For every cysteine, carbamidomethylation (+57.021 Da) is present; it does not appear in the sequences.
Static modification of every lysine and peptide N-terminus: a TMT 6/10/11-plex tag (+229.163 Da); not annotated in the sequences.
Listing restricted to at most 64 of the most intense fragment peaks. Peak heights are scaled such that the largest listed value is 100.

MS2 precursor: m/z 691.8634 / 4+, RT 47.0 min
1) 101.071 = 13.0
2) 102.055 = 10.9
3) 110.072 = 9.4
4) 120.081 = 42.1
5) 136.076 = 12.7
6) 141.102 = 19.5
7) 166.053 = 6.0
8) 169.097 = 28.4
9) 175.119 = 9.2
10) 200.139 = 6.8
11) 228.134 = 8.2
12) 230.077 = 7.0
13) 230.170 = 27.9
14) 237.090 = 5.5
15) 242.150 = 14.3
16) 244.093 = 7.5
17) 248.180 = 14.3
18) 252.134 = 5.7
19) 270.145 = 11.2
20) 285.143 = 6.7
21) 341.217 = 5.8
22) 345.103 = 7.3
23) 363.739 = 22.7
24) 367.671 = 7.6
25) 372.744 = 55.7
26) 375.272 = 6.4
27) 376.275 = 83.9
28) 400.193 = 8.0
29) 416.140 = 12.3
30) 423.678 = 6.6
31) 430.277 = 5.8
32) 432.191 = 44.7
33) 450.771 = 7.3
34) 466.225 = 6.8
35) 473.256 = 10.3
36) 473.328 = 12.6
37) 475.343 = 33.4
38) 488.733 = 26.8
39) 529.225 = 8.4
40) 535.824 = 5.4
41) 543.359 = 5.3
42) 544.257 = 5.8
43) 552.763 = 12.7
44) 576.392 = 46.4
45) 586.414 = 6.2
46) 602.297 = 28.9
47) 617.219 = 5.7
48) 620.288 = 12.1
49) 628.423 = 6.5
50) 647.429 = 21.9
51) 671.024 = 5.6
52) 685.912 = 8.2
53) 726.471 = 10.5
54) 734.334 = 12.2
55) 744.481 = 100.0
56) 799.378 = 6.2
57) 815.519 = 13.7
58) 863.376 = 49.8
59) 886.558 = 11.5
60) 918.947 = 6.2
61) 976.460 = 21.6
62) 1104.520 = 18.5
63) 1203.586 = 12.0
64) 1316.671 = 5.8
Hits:
1) QDM[Oxidation]NEIQVLADNDFAAPATVK: 99%
Modifications: oxidation on M3 | Formula: C114[13C]8H196N28[15N]2O40S | Theoretical neutral mass: 2763.4155 Da | Matched intensity: 72% | Cleavages seen: 15 of 20 | Source protein: HlyD family efflux transporter periplasmic adaptor subunit (DQK91_13225, A0A6P1ZES9) | Protein positions: 180-200
Identified fragments: [(744.48, "y5"), (376.28, "y1"), (372.74, "y5²⁺"), (863.38, "b5"), (576.39, "y3"), (120.08, "immonium F"), (475.34, "y2"), (169.10, "int. AP"), (230.17, "intact tag"), (363.74, "y5-H2O²⁺"), (647.43, "y4"), (976.46, "b6"), (141.10, "int. AP-CO"), (1104.52, "b7"), (242.15, "int. IQ"), (815.52, "y6"), (101.07, "immonium Q"), (416.14, "int. ADND"), (734.33, "b4"), (620.29, "b3"), (1203.59, "b8"), (886.56, "y7"), (270.15, "int. PAT"), (102.06, "immonium E"), (726.47, "y5-H2O"), (473.26, "b2"), (228.13, "int. QV"), (244.09, "int. NE"), (345.10, "int. DND"), (230.08, "int. DN"), (200.14, "int. QV-CO"), (799.38, "b5-CH4SO"), (341.22, "int. IQV"), (1316.67, "b9"), (252.13, "int. PAT-H2O")]

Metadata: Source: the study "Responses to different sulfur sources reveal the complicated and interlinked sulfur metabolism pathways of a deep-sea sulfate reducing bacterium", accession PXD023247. The analysed material came from Oceanidesulfovibrio marinus. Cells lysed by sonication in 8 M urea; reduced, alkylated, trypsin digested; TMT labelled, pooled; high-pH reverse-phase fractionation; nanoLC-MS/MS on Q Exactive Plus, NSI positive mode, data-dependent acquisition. Experimental condition: run type: fraction series; strain: CS1; material: cells. Proteins were proteolysed with trypsin. MS/MS on Q Exactive Plus, fragmentation by HCD.